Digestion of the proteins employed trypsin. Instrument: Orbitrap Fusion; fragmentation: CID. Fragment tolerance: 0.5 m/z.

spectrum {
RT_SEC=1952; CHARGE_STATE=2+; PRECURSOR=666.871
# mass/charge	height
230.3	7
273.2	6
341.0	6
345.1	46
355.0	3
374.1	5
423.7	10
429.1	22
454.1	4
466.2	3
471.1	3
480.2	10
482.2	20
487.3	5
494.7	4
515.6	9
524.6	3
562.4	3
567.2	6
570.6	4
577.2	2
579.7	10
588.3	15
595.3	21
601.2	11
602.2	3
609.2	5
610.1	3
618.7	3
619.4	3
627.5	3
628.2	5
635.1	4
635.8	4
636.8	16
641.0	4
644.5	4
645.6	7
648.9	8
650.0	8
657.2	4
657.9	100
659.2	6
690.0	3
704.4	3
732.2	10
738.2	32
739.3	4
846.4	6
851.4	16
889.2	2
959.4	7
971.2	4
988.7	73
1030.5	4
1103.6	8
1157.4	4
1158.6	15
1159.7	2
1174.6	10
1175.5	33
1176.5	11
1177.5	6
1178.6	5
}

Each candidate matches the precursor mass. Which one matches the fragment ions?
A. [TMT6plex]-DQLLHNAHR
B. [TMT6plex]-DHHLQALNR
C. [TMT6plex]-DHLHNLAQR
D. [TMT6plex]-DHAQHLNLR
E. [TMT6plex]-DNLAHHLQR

Which one? C, [TMT6plex]-DHLHNLAQR. Matched b and y ions: 6 for A, 11 for B, 19 for C, 10 for D and 8 for E.

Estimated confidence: 0.99
Interpreted peaks: 657.9 p-H2O++, 988.7 y_8, 345.1 b_1, 738.2 y_6, 595.3 b_3, 482.2 b_2, 851.4 y_7, 1158.6 b_8, 601.2 y_5, 423.7 b_5++, 579.7 b_8++, 480.2 b_6++, 732.2 b_4, 959.4 b_6, 567.2 a_3, 846.4 b_5, 374.1 y_3, 487.3 y_4, 454.1 a_2, 1030.5 b_7, 739.3 y_6 M+1, 494.7 y_8++, 602.2 y_5 M+1, 704.4 a_4, 1159.7 b_8 M+1, 577.2 b_3-H2O